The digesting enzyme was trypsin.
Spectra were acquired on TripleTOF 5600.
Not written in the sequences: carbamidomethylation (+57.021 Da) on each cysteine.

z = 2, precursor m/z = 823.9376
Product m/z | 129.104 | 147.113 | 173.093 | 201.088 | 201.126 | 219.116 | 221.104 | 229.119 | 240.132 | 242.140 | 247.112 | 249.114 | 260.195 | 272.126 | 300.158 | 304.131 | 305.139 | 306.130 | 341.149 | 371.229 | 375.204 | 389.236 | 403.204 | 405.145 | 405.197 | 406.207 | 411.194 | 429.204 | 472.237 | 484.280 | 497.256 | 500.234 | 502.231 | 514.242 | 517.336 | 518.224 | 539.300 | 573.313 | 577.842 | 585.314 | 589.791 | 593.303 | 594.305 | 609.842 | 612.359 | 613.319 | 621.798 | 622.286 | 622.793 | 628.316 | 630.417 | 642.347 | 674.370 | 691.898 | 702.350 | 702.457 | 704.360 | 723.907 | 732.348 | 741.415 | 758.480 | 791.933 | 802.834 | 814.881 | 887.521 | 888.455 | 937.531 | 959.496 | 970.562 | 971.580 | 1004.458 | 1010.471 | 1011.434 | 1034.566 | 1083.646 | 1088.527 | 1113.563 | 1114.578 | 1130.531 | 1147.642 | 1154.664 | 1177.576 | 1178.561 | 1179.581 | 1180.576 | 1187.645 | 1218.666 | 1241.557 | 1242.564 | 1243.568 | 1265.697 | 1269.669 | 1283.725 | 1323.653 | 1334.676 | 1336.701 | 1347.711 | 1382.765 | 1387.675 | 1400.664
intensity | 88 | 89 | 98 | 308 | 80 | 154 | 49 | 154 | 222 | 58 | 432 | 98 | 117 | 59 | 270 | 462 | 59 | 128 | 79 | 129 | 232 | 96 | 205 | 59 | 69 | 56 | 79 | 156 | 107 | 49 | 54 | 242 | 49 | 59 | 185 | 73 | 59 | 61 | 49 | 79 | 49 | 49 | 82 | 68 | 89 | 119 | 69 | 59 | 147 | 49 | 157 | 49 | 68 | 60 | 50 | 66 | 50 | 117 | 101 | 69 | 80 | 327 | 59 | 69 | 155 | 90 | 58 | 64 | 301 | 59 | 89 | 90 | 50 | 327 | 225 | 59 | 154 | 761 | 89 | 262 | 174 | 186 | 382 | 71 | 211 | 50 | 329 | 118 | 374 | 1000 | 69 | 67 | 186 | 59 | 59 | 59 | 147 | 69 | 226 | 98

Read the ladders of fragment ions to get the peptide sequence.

A precursor at m/z 823.9376 with charge 2+ means a neutral mass of 1645.861 Da.

y ladder as read from the C-terminus, with water plus a proton (19.018) as the base:
y1 147.113: +128.095 = K
y2 260.195: +113.082 = L/I
y3 389.236: +129.041 = E
y4 517.336: +128.100 = K
y5 630.417: +113.081 = L/I
y6 758.480: +128.063 = Q
y7 887.521: +129.041 = E
y8 1034.566: +147.045 = M(+15.99)
y9 1147.642: +113.076 = L/I
y10 1218.666: +71.024 = A
y11 1347.711: +129.045 = E
MH+ exceeds the last y ion by 299.16, corresponding to a gap that could be L/I + W

Reading the b ions from the N-terminus, with a proton (1.007) as the start:
b2 201.088: +200.081 = a gap that could be A + E
b3 300.158: +99.070 = V
b4 429.204: +129.046 = E
b5 500.234: +71.030 = A
b6 613.319: +113.085 = L/I
b? 1130.531: +517.212 = a gap (residues unknown)
b? 1387.675: +257.144 = a gap that could be E + K, or R + T
MH+ - H2O - last b ion: 241.18 = a gap that could be K + L/I

The steps fix <200.081>VEALM(+15.99)EQLKELK, where a mass stands for residues that they leave open. L is written for L/I.

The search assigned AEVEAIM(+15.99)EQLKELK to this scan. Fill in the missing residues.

200.081: AE, 200.080 by calculation
Its calculated mass is 1645.860 Da, and the precursor gives 1645.861.

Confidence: 99%
Marked peaks:
ion	m/z
y1-H2O+	129.104
y1+	147.113
a2+	173.093
b2+	201.088
y2+	260.195
b3+	300.158
y3-H2O+	371.229
y3+	389.236
int. M(+15.99)EQ	405.145
b4-H2O+	411.194
b4+	429.204
b5+	500.234
y4+	517.336
y10-CH4SO++	577.842
y10++	609.842
b6+	613.319
y5+	630.417
y11++	674.370
y12-CH4SO++	691.898
y12++	723.907
y6+	758.480
y7+	887.521
y8-CH4SO+	970.562
y8+	1034.566
y9-CH4SO+	1083.646
b10+	1130.531
y9+	1147.642
y10+	1218.666
y11-CH4SO+	1283.725
y11+	1347.711
b12+	1387.675